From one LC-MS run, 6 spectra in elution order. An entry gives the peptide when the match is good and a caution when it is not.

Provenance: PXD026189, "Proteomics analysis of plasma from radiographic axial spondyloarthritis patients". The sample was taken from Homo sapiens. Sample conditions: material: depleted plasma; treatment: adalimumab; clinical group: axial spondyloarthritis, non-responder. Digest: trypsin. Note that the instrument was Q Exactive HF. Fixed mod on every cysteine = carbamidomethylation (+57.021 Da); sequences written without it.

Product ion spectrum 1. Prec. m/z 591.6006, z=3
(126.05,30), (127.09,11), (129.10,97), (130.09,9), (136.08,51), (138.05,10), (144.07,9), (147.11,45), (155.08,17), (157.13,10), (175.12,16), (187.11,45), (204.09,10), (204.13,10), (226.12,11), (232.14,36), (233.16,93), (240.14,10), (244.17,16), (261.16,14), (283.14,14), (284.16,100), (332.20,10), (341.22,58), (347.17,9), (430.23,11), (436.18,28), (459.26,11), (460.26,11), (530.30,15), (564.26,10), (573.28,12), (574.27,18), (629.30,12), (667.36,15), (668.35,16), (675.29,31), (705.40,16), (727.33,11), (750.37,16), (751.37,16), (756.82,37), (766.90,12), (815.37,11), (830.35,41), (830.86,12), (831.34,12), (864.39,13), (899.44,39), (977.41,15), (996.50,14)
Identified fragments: 147.11 = y(1), 204.13 = y(2), 564.26 = y(6), 727.33 = y(7), 864.39 = y(8), 675.29 = y(12)++, 756.82 = y(13)++, 830.35 = y(14)++, 261.16 = b(2), 129.10 = y(1)-H2O, 130.09 = y(1)-NH3, 187.11 = y(2)-NH3, 233.16 = a(2), 136.08 = immonium Y
Top candidate: IFYNQ(+0.98)QNHYDGSTGK, very weak; alternatively IFYNQQ(+0.98)NHYDGSTGK, very weak; alternatively IFYN(+0.98)QQNHYDGSTGK, very weak; alternatively IFYNQQN(+0.98)HYDGSTGK, very weak
Too few site-determining ions to place the modification firmly.

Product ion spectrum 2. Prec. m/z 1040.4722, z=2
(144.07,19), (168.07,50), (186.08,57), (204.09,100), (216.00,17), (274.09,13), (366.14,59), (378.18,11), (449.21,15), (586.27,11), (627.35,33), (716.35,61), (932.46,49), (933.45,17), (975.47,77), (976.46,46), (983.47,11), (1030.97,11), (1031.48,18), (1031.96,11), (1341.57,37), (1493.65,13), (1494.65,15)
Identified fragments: 378.18 = y(3), 449.21 = y(4), 586.27 = y(5), 1493.65 = b(13), 1030.97 = p-H2O++, 1494.65 = b(13) iso1
Top candidate: EAMERGDYTLNNVHACAK with an M+1 precursor, weak

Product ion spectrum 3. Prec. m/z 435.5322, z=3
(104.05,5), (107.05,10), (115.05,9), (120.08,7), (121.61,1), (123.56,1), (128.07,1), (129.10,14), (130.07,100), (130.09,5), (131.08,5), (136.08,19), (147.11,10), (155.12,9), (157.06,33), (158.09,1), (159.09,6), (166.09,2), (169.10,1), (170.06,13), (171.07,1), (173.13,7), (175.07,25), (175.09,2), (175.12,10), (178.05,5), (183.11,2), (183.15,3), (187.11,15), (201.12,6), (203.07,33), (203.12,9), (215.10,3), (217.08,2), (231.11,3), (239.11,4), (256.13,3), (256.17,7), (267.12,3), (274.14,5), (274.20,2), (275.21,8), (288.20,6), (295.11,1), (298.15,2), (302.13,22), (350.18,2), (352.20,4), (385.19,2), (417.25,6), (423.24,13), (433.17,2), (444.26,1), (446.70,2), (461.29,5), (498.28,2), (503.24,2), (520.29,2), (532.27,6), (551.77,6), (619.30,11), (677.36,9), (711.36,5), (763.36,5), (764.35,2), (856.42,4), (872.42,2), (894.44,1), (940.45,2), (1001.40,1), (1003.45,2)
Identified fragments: no ion series assigned
Top candidate: no peptide assigned

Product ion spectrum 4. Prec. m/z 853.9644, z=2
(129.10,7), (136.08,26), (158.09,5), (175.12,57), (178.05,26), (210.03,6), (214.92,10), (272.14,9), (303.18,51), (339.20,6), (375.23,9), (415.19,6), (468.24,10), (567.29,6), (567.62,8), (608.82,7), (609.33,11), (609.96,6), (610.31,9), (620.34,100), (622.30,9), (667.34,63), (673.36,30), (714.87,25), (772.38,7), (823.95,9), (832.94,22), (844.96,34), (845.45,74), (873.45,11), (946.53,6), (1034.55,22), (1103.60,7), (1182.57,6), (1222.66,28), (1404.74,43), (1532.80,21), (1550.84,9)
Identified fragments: 175.12 = y(1), 303.18 = y(3), 673.36 = y(6), 873.45 = y(8), 620.34 = y(11)++, 339.20 = b(3), 468.24 = b(4), 1034.55 = b(9), 1404.74 = b(12), 1532.80 = b(14), 158.09 = y(1)-NH3, 415.19 = y(4)-NH3, 1222.66 = y(11)-NH3, 844.96 = p-H2O++, 845.45 = p-NH3++
Top candidate: Q(-17.03)KVEPLRAELQEGAR, very weak

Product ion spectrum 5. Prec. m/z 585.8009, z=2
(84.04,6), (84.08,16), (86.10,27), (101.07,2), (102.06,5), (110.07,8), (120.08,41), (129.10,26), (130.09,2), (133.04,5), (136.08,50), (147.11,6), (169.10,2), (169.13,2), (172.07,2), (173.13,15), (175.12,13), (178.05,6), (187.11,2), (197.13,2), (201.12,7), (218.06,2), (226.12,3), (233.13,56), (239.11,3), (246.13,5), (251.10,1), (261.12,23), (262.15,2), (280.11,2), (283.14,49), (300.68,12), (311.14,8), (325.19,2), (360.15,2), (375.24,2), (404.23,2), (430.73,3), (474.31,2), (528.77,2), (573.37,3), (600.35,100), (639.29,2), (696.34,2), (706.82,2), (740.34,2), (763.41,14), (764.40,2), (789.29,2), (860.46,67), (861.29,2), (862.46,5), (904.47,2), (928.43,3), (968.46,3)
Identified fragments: 175.12 = y(1), 404.23 = y(3), 600.35 = y(5), 300.68 = y(5)++, 763.41 = y(6), 860.46 = y(7), 430.73 = y(7)++, 311.14 = b(2), 283.14 = a(2), 169.13 = internal PV-CO, 197.13 = internal PV, 233.13 = internal YP-CO, 261.12 = internal YP, 325.19 = internal PVQ, 84.04 = immonium Q-NH3, 101.07 = immonium Q, 120.08 = immonium F, 136.08 = immonium Y
Top candidate: FYPYPVQTR, very strong

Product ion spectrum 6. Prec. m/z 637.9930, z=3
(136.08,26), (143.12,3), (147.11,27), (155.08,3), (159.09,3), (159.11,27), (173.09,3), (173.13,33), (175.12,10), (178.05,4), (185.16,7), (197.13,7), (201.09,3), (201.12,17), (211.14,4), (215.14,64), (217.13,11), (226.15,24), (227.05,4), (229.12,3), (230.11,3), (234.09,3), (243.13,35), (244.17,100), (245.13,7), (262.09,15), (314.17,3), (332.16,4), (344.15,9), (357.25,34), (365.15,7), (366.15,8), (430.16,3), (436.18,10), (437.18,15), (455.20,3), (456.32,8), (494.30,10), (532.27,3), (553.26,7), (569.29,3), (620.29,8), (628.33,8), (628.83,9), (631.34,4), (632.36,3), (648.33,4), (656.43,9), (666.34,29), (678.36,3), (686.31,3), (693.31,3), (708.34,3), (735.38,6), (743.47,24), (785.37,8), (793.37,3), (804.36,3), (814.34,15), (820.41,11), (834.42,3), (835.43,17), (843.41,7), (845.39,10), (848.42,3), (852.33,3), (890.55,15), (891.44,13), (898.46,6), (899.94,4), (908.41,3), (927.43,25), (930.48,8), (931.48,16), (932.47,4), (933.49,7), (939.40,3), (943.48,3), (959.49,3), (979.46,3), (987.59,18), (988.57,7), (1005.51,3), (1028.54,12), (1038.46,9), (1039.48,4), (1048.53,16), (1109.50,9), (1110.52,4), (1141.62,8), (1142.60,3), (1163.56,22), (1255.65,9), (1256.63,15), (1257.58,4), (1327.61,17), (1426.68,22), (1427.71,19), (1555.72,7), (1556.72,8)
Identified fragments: 147.11 = y(1), 244.17 = y(2), 1028.54 = y(9), 1141.62 = y(10), 678.36 = y(12)++, 735.38 = y(13)++, 835.43 = y(15)++, 899.94 = y(16)++, 243.13 = b(2), 314.17 = b(3), 785.37 = b(14)++, 226.15 = y(2)-H2O, 215.14 = a(2), 430.16 = internal AEND
Top candidate: LEAENDVLHCVAFAVPK, very strong